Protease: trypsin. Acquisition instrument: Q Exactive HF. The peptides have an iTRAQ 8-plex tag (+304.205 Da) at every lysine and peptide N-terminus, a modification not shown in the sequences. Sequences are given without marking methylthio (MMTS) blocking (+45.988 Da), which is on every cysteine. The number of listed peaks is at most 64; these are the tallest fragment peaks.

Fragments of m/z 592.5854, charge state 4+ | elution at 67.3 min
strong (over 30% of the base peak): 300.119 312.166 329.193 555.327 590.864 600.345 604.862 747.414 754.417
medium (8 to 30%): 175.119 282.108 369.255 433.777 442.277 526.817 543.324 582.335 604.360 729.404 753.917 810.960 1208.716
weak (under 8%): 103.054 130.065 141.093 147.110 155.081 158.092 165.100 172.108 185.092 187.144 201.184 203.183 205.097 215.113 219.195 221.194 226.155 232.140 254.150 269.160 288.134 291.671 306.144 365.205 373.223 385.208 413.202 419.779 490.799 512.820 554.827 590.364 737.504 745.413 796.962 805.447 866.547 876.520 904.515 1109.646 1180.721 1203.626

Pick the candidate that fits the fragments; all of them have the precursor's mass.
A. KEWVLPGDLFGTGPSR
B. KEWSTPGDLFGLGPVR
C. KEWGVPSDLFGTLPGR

C
Matched fragment ions of the b and y series: 6 for A, 7 for B and 19 for C.

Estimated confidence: 99%
Marked peaks: 155.081 -> internal PG, 158.092 -> y1-17, 165.100 -> y3^2, 175.119 -> y1, 185.092 -> internal PS, 205.097 -> internal FG, 215.113 -> y2-17, 232.140 -> y2, 254.150 -> internal GVP, 282.108 -> internal PSD-18, 288.134 -> internal FGT-18, 291.671 -> y6-18^2, 300.119 -> internal PSD, 306.144 -> internal FGT, 312.166 -> y3-17, 329.193 -> y3, 365.205 -> y7-18^2, 369.255 -> b1^2, 413.202 -> internal PSDL, 433.777 -> b2^2, 442.277 -> y4, 526.817 -> b3^2, 543.324 -> y5, 555.327 -> b4^2, 582.335 -> y6-18, 600.345 -> y6, 604.862 -> b5^2, 729.404 -> y7-18, 737.504 -> b1, 745.413 -> b8-18^2, 747.414 -> y7, 754.417 -> b8^2, 810.960 -> b9^2, 866.547 -> b2, 1109.646 -> b4, 1180.721 -> a5, 1208.716 -> b5